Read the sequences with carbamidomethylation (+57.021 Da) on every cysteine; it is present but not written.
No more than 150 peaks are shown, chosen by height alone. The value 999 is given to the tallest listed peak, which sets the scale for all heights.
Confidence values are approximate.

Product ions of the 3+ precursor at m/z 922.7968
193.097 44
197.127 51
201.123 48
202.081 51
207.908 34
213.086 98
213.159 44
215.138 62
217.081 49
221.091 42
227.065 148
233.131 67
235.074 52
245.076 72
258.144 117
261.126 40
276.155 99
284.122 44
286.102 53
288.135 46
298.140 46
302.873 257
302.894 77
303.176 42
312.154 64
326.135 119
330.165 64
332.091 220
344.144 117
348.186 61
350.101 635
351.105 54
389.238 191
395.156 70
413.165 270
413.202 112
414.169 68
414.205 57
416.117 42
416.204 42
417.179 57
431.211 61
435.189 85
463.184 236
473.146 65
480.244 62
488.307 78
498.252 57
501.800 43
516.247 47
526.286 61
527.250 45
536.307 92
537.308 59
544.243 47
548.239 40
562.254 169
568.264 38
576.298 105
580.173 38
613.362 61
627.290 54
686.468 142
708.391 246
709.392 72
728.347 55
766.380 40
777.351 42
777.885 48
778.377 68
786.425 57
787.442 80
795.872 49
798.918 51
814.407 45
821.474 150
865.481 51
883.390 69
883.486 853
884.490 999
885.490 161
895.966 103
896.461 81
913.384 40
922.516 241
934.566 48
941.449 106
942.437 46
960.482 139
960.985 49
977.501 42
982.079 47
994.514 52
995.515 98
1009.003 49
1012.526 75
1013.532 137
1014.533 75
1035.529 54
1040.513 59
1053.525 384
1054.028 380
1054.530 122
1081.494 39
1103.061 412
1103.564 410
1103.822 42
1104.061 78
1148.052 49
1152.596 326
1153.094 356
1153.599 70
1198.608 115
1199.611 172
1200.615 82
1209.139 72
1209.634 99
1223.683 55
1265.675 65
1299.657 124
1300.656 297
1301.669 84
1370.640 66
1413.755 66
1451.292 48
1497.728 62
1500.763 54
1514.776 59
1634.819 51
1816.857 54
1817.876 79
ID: DSM(ox)IVVWERPASDGGSEILGYVLEK, 90%
Elemental formula: C122H192N30O41S; Precursor error: +3.7 ppm; Intensity explained: 40%; Backbone bonds with an ion: 13 of 24; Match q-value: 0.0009; Taxon: Mus musculus; Neutral mass: 2765.369 Da; Order not fixed by the main ion series: D1-M3, P10-E17, G20-Y21, E24-K25
Annotated peaks:
202.08: internal GGS
258.14: y2-H2O
276.16: y2
286.10: b3-CH4SO
312.15: internal SEI-H2O
330.17: internal SEI
332.09: b3-H2O
350.10: b3
351.11: b3+i
389.24: y3
435.19: a4
463.18: b4
488.31: y4
498.25: b5-CH4SO
544.24: b5-H2O
562.25: b5
708.39: y6
709.39: y6+i
821.47: y7
895.97: y17²⁺
896.46: y17²⁺+i
934.57: y8
960.48: y18²⁺
960.99: y18²⁺+i
1053.53: y19²⁺
1054.03: y19²⁺+i
1054.53: y19²⁺+2i
1103.06: y20²⁺
1103.56: y20²⁺+i
1104.06: y20²⁺+2i
1152.60: y21²⁺
1153.09: y21²⁺+i
1153.60: y21²⁺+2i
1209.14: y22²⁺
1209.63: y22²⁺+i
1370.64: b12-NH3
1634.82: y16

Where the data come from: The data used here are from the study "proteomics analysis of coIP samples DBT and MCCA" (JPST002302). The specimen is from Mus musculus. Heart lysates in RIPA buffer immunoprecipitated with anti-DBT, anti-MCCA or IgG on protein G beads; tryptic peptides analysed label-free by nanoLC C18 on Q Exactive HF, positive ESI, data-dependent acquisition. Recorded for this sample: genotype: wild type; treatment: anti-MCCA antibody pull-down. Peptides were generated by digestion with trypsin. Note that fragmentation was by HCD.